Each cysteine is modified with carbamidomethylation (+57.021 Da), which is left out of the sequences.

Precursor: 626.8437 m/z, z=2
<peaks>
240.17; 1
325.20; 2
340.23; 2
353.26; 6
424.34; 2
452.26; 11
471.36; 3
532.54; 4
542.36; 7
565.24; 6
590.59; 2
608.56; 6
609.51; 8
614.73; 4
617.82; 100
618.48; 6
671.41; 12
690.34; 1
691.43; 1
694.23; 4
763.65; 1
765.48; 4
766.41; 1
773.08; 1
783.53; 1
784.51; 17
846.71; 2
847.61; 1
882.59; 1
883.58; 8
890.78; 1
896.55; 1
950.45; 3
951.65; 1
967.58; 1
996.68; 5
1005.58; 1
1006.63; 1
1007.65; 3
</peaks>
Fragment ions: 471.36 y4; 542.36 y5 +A; 671.41 y6 +E; 784.51 y7 +L; 883.58 y8 +V; 996.68 y9 +I; 353.26 b3-17; 452.26 b4-17; 765.48 b7-17; 617.82 precursor-18(2+)
Top hit: QQIVLEAMANK(+8.01) - 0.99
Modified residues: a heavy SILAC label on K11 | Formula: C47[13C]6H93N13[15N]2O17S | Monoisotopic mass: 1251.6737 Da | Matched intensity: 71% | Taxon: Staphylococcus aureus | Residues whose order the peaks leave open: M8-K11

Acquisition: This one is from Staphylococcus aureus subsp. aureus str. Newman. Sample details: strain: Newman; material: cells; medium: chemically defined medium without methionine; treatment: methionine addition after methionine deprivation; dose: 10 mM methionine. The peptides come from proteins digested with trypsin. Fragment m/z values are accurate only to about 0.5.